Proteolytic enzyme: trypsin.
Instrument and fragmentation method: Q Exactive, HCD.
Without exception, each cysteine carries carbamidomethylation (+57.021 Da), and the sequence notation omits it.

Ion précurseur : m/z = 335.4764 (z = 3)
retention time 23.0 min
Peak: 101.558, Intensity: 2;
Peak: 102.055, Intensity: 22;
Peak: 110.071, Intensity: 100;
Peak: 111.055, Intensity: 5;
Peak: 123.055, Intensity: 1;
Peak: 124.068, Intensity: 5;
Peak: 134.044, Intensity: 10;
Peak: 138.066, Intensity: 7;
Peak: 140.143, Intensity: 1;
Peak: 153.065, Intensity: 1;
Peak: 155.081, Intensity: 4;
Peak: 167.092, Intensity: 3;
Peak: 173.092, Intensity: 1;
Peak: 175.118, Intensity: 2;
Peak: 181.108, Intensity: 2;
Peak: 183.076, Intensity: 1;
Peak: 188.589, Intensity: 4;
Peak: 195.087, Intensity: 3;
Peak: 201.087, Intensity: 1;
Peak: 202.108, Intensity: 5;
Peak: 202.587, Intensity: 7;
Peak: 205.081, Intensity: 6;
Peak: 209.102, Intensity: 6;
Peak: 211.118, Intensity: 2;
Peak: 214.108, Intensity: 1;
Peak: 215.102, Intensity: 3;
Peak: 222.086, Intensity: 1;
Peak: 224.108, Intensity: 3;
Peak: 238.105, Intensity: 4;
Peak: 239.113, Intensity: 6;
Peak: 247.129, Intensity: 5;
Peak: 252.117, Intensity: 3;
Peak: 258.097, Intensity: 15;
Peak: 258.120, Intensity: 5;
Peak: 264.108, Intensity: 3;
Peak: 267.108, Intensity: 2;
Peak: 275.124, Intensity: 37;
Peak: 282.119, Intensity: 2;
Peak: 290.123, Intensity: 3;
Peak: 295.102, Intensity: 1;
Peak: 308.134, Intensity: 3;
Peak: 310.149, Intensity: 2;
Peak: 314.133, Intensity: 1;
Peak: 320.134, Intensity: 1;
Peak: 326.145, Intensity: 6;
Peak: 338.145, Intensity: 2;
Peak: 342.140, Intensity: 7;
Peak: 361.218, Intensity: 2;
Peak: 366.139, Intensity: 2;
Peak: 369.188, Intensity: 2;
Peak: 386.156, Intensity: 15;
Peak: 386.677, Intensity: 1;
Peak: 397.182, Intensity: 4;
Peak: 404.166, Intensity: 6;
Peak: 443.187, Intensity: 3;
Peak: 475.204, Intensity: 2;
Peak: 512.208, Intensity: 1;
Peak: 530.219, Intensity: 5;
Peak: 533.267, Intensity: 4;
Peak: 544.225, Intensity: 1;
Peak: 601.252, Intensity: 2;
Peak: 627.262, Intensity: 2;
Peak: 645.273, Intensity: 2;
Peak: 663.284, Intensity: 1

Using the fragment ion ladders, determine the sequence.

Precursor: m/z 335.4764; charge: 3+; neutral mass: 1003.407 Da.

y series (read from the C-terminus; start 19.018, water plus a proton):
y1 134.044: +115.026 = D
y2 205.081: +71.037 = A
y3 342.140: +137.059 = H
y4 443.187: +101.047 = T
y5 530.219: +87.032 = S
y6 601.252: +71.033 = A
Gap between the last y ion and the whole peptide (MH+): 403.16 = an unread stretch

b ions: N-terminus first, starting mass one proton (1.007):
b2 275.124: +274.117 = a gap consistent with H + H
b3 404.166: +129.042 = E
b4 475.204: +71.038 = A
b6 663.284: +188.080 = maybe G + M, or S + T; order not shown
The last b ion falls 323.12 short of MH+ minus water, which corresponds to maybe H + W; order not shown

The steps fix <gap 274.117>EASTHAD, where a mass stands for residues that they leave open.

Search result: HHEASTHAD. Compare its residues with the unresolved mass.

274.117 = HH (calculated 274.118)
Calculated mass 1003.411 Da; observed 1003.407 Da.

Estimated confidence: firm
Peak annotations:
- imm(H), 110.071
- b2, 275.124
- imm(E), 102.055
- b3-H2O, 386.156
- y1, 134.044
- y3, 342.140
- b2(2+), 138.066
- b3(2+), 202.587
- b3, 404.166
- internal STH, 326.145
- internal TH, 239.113
- y2, 205.081
- internal HA, 209.102
- a2, 247.129
- y5, 530.219
- b4(2+), 238.105
- internal ASTH, 397.182
- y4, 443.187
- internal STH-H2O, 308.134
- b4, 475.204
- b6-H2O, 645.273
- internal TH-CO, 211.118
- internal HE, 267.108
- internal HA-CO, 181.108
- y6, 601.252
- internal THA, 310.149
- internal HEA, 338.145
- internal HEA-H2O, 320.134
- internal EA-H2O, 183.076
- b5-H2O, 544.225
- b6, 663.284
- internal EA, 201.087
- internal EA-CO, 173.092
- y5-H2O, 512.208